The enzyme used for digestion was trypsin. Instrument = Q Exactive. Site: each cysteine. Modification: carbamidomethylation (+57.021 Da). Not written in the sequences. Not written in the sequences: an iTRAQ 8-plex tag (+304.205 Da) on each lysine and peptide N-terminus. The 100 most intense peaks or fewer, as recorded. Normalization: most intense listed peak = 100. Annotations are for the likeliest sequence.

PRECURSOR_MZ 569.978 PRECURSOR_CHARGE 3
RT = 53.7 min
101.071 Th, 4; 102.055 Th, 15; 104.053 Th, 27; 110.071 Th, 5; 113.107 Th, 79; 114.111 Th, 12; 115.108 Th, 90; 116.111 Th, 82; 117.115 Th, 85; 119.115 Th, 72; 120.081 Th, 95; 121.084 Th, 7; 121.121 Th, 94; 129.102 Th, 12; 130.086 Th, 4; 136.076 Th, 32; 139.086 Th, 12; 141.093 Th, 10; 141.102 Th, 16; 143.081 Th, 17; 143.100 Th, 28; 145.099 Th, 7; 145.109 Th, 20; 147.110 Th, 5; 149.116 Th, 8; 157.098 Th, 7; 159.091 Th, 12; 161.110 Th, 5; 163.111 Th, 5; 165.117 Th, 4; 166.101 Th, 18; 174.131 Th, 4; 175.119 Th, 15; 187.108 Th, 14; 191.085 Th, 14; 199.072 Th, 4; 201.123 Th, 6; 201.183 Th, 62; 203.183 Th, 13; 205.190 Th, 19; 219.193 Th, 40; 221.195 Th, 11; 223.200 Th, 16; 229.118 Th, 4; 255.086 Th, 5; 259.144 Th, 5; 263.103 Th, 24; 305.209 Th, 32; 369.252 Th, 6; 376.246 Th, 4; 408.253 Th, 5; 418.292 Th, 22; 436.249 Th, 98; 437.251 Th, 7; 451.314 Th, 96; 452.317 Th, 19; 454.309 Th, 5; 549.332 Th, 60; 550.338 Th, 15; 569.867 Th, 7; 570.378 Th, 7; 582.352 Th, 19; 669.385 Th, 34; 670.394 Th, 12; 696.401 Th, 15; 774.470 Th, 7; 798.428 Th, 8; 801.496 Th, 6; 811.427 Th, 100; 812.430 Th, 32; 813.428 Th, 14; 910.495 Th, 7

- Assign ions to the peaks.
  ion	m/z
y1	451.31
y2	582.35
y3	669.39
y4	798.43
b1	436.25
b2	549.33
b3	696.40
b4	811.43
b5	910.50
a1	408.25
VE-CO internal	201.12
VE internal	229.12
FD internal	263.10
Imm-E	102.06
Imm-M	104.05
tag ion	305.21
tag reporter	113.11
tag reporter	114.11
tag reporter	115.11
tag reporter	116.11
tag reporter	117.12
tag reporter	119.12
tag reporter	121.12
b1 13C	437.25
y1 13C	452.32
b2 13C	550.34
y3 13C	670.39
b4 13C	812.43
b4 13C2	813.43

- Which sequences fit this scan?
    MIFDVESMK (99%)

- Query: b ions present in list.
  b1, b2, b3, b4 and b5.

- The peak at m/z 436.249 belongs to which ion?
  Assignment for m/z 436.249: b1, i.e. the first residue (M), charge 1+.